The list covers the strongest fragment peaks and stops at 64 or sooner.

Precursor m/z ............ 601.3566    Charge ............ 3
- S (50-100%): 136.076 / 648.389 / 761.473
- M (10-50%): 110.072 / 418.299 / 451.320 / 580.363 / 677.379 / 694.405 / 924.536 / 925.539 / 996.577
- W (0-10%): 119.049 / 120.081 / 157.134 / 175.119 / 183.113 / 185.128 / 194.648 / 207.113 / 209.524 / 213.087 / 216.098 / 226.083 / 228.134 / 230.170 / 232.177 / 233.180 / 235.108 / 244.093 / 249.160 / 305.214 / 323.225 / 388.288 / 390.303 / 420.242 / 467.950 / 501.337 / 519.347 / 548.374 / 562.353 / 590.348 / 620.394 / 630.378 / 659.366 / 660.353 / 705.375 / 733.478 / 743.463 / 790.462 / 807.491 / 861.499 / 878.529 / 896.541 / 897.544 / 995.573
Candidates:
1. (+304.21)-LTELYALNEK(+304.21) (prob. 99%)
Elemental formula: C70[13C]14H138N14[15N]4O24; Error: -0.2 ppm; Cleavages seen: 9 of 9; From protein: RING-type E3 ubiquitin transferase (TRIM25, A0A9F5INY1); Protein positions: 214-223; Measured neutral mass: 1801.048 Da
Peak labels: 136.08 (imm Y); 157.13 (int AL-CO); 185.13 (int AL); 207.11 (int YA-CO); 216.10 (int NE-CO); 226.08 (int NE-H2O); 228.13 (int LN); 235.11 (int YA); 244.09 (int NE); 305.21 (whole tag); 390.30 (a_1); 418.30 (b_1); 451.32 (y_1); 501.34 (b_2-H2O); 519.35 (b_2); 562.35 (y_2-H2O); 580.36 (y_2); 620.39 (a_3); 630.38 (b_3-H2O); 648.39 (b_3); 677.38 (y_3-NH3); 694.41 (y_3); 733.48 (a_4); 743.46 (b_4-H2O); 761.47 (b_4); 790.46 (y_4-NH3); 807.49 (y_4); 861.50 (y_5-NH3); 878.53 (y_5); 896.54 (a_5); 897.54 (a_5 isotope); 924.54 (b_5); 925.54 (b_5 isotope); 995.57 (b_6)

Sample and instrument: Sample origin: Python bivittatus. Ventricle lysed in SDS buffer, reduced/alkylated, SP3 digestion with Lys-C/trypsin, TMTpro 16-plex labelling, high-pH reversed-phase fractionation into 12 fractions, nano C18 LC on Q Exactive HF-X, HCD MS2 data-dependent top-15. The sample: material: heart ventricle tissue; mixed: pooled feeding timepoints (TMT multiplex). Digestion of the proteins employed trypsin. Spectrometer: Q Exactive HF-X. Fragment m/z values are singly charged equivalents where a charge could be assigned, and as recorded otherwise.